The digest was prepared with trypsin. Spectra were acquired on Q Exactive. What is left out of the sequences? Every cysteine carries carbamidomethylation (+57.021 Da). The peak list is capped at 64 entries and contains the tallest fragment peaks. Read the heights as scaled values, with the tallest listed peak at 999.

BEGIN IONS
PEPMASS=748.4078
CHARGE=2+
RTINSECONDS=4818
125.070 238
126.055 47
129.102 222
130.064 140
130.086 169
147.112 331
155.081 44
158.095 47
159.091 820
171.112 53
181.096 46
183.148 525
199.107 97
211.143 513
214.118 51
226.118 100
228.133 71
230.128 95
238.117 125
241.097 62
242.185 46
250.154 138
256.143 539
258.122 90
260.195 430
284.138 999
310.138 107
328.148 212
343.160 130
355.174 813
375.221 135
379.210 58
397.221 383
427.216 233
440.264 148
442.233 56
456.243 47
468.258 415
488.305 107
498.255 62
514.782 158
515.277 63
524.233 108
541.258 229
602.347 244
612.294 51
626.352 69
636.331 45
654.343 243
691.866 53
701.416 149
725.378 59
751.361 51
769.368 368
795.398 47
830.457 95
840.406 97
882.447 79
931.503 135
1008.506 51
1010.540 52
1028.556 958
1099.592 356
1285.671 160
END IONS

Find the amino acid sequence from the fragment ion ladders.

Precursor record: m/z 748.4078 | charge 2+ | neutral mass 1494.801 Da.

Take water plus a proton (19.018) as the start and read the y series from the C-terminus:
y1 147.112: +128.094 = K
y2 260.195: +113.083 = L/I
y3 375.221: +115.026 = D
y4 488.305: +113.084 = L/I
y5 602.347: +114.042 = N
y6 701.416: +99.069 = V
y7 830.457: +129.041 = E
y8 931.503: +101.046 = T
y9 1028.556: +97.053 = P
y10 1099.592: +71.036 = A
y11 1285.671: +186.079 = W
What is left from the last y ion to MH+: 210.14 = perhaps L/I + P (order unknown)

b ions read from the N-terminal end; the starting point is a proton (1.007):
b2 211.143: +210.136 = perhaps L/I + P (order unknown)
b3 397.221: +186.078 = W
b4 468.258: +71.037 = A
b? 795.398: +327.140 = unidentified residues
b? 1008.506: +213.108 = perhaps G + R, or N + V (order unknown)

The steps fix [210.136]WAPTEVNLDLK, where a mass stands for residues that they leave open. L is written for L/I.

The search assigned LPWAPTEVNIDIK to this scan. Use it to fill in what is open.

LP accounts for the 210.136 gap (calc. 210.137).
Peptide mass: 1494.808 Da (calculated).

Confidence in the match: 0.99
Identified fragments:
m/z 147.11: y1
m/z 260.20: y2
m/z 375.22: y3
m/z 488.31: y4
m/z 602.35: y5
m/z 701.42: y6
m/z 830.46: y7
m/z 931.50: y8
m/z 1028.56: y9
m/z 514.78: y9²⁺
m/z 1099.59: y10
m/z 1285.67: y11
m/z 691.87: y12²⁺
m/z 211.14: b2
m/z 397.22: b3
m/z 468.26: b4
m/z 795.40: b7
m/z 1008.51: b9
m/z 129.10: y1-H2O
m/z 130.09: y1-NH3
m/z 242.19: y2-H2O
m/z 1010.54: y9-H2O
m/z 379.21: b3-H2O
m/z 183.15: a2
m/z 440.26: a4
m/z 171.11: int. PT-CO
m/z 181.10: int. PT-H2O
m/z 199.11: int. PT
m/z 214.12: int. VN
m/z 228.13: int. NI
m/z 230.13: int. WA-CO
m/z 256.14: int. PW-CO
m/z 258.12: int. WA
m/z 284.14: int. PW
m/z 310.14: int. PTE-H2O
m/z 328.15: int. PTE
m/z 343.16: int. EVN
m/z 355.17: int. PWA
m/z 427.22: int. PTEV
m/z 456.24: int. EVNI
m/z 541.26: int. PTEVN
m/z 654.34: int. PTEVNI
m/z 159.09: immonium W